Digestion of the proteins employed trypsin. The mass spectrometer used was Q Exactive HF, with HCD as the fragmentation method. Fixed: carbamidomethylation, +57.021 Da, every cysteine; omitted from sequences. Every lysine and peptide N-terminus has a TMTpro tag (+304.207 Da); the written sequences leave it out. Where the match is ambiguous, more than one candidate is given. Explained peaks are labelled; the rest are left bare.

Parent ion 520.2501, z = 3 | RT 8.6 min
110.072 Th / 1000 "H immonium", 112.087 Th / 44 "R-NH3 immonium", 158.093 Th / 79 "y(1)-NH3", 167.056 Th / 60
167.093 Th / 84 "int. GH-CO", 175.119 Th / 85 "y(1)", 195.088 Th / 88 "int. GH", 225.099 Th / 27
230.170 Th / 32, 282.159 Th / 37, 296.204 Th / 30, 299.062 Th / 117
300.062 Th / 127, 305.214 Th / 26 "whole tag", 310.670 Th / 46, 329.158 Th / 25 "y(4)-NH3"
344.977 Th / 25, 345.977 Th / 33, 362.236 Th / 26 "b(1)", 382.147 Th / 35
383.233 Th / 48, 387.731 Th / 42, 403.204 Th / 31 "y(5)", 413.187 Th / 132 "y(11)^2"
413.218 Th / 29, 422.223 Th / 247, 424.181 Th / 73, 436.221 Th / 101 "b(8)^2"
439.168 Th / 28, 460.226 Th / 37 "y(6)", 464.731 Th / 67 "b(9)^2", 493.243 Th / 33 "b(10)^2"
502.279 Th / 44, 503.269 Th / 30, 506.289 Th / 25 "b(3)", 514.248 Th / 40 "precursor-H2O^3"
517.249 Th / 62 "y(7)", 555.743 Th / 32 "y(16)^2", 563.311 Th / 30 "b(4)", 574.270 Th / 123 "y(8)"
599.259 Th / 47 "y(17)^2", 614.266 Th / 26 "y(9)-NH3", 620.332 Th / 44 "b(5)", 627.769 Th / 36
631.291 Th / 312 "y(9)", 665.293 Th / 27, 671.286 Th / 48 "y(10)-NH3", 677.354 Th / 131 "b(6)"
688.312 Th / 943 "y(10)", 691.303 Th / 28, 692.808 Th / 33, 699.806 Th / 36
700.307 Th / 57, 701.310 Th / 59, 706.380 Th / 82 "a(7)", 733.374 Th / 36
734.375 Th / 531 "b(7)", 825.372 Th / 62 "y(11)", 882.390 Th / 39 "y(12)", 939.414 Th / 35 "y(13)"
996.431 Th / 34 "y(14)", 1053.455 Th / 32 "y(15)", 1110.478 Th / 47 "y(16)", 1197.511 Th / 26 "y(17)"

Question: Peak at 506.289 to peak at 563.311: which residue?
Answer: Difference 57.022, in line with glycine (G) (residue mass 57.021).

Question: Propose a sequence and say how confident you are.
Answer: GSGGGGGHGGGGGGGGGR 0.99